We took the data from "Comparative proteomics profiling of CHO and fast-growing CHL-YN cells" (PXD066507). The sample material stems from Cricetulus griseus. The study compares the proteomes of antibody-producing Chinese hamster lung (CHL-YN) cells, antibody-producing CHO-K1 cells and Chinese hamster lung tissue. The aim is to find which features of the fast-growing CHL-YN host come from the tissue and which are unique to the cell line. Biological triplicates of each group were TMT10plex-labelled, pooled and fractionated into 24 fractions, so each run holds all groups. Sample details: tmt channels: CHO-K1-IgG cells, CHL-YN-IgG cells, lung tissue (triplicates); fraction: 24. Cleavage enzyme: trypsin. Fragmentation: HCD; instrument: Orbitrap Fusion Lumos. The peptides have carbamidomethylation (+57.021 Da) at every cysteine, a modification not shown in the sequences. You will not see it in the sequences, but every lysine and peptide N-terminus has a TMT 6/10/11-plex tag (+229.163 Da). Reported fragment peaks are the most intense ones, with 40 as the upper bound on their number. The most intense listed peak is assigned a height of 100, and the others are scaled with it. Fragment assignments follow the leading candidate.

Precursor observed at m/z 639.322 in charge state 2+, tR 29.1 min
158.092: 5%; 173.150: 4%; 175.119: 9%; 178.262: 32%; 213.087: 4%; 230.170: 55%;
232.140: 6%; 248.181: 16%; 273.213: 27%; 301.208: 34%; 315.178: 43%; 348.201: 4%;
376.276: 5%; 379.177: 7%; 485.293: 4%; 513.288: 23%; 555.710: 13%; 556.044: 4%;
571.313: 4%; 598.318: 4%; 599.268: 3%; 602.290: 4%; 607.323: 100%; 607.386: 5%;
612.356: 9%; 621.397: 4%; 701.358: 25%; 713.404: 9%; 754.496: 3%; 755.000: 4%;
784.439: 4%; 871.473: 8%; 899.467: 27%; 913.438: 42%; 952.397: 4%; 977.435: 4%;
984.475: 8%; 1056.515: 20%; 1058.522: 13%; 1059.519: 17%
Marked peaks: y1-NH3+ at 158.092; y1+ at 175.119; tag ion at 230.170; y2+ at 232.140; a1+ at 273.213; b1+ at 301.208; y3-CH4SO+ at 315.178; y3+ at 379.177; a3+ at 485.293; b3+ at 513.288; int PDVTAD at 599.268; y6-CH4SO+ at 602.290; p-CH4SO++ at 607.323; b4+ at 612.356; y7-CH4SO+ at 701.358; b5+ at 713.404; b6+ at 784.439; a7+ at 871.473; b7+ at 899.467; y9-CH4SO+ at 913.438; y9+ at 977.435
Proposed sequence: APDVTADM[+15.9949]GR (very high, 99%)
Modifications: oxidation on M8; Chemical formula: C49[13C]4H89N14[15N]O19S; Monoisotopic mass: 1276.6284 Da; Share of listed intensity explained: 73%; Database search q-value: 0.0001; Neutral mass: 1276.629 Da; Order not shown by the fragments: P2-D3